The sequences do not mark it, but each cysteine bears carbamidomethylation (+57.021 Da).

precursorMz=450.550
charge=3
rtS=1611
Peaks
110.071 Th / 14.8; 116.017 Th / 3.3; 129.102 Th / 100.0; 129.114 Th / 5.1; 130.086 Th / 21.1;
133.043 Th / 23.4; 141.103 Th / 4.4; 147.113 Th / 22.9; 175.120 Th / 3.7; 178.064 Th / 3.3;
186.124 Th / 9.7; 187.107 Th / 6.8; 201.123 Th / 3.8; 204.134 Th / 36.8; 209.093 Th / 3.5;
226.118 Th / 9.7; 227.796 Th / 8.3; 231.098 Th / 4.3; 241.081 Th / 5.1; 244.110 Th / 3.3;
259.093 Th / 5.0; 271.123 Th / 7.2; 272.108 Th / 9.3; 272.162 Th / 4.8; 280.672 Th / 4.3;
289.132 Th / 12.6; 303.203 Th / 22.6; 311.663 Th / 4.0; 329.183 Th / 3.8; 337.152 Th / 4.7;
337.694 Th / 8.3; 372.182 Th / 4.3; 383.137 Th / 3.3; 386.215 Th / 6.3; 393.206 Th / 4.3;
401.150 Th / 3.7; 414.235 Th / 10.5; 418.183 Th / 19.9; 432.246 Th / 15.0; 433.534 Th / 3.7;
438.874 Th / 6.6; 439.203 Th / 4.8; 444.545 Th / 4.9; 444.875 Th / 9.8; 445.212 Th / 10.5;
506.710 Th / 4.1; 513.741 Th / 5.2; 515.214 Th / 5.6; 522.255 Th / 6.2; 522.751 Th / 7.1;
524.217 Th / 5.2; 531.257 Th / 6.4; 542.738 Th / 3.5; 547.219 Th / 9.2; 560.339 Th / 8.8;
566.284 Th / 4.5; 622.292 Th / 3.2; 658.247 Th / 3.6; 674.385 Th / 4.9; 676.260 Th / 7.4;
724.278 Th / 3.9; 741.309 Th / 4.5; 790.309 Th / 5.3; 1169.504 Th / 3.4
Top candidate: CKEEENKEVGK
Confidence: 0.99
Theoretical neutral mass: 1348.6293 Da; Explained intensity: 77%; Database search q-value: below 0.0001; Protein's organism: Mus musculus; Observed mass: 1348.628 Da
Labelled peaks:
- y1, 147.113
- y2, 204.134
- y3, 303.203
- y4, 432.246
- y5, 560.339
- y5++, 280.672
- y6, 674.385
- y6++, 337.694
- y9++, 531.257
- b2, 289.132
- b3, 418.183
- b4, 547.219
- b5, 676.260
- b6, 790.309
- b8++, 524.217
- y1-H2O, 129.102
- y1-NH3, 130.086
- y2-H2O, 186.124
- y2-NH3, 187.107
- y4-H2O, 414.235
- y5-NH3++, 272.162
- y6-NH3++, 329.183
- y7-H2O++, 393.206
- y9-H2O++, 522.255
- y9-NH3++, 522.751
- b2-H2O, 271.123
- b2-NH3, 272.108
- b3-NH3, 401.150
- b5-H2O, 658.247
- b8-H2O++, 515.214
- a1, 133.043
- parent-H2O+++, 444.545
- parent-NH3+++, 444.875
- internal-EE-CO, 231.098
- internal-EE-H2O, 241.081
- internal-EE, 259.093
- parent-NH3+++ iso1, 445.212

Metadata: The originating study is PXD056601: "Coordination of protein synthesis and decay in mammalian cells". Sample organism: Mus musculus. Protein digestion was performed with trypsin. Which instrument and fragmentation? Orbitrap Exploris 480 and HCD.